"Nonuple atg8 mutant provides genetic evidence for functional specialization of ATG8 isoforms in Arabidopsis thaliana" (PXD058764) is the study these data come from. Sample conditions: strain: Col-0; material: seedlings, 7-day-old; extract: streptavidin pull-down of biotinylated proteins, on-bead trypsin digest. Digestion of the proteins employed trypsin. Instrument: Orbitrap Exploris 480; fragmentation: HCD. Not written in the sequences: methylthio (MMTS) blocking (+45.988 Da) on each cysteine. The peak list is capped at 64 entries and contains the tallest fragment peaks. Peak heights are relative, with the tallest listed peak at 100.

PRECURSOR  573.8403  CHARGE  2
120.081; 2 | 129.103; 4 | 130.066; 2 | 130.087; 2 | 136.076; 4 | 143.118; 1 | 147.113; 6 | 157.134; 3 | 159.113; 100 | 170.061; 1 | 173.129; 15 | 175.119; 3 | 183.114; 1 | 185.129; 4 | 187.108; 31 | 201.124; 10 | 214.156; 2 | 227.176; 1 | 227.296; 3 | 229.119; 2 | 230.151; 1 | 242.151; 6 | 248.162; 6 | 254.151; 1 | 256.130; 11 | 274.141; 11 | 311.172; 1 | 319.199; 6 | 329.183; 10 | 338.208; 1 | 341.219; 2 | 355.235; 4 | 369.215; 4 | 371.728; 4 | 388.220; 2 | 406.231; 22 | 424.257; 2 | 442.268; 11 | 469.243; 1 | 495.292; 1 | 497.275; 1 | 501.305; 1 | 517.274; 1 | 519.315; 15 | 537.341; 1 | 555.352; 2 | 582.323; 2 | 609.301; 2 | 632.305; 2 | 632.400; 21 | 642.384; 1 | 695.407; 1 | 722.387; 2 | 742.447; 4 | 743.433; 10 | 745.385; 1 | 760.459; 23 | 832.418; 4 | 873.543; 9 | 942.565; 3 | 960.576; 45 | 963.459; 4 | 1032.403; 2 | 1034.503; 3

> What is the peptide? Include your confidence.
QIVSSIISTAK
Assignment confidence: strong

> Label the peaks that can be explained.
129.10 y1-H2O
130.09 y1-NH3
147.11 y1
201.12 y2-NH3
214.16 a2
242.15 b2
256.13 internal VSS-H2O
274.14 internal VSS
319.20 y3
341.22 b3
388.22 y4-H2O
406.23 y4
497.28 b5-H2O
501.31 y5-H2O
519.32 y5
632.40 y6

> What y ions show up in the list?
y1, y3, y4, y5 and y6.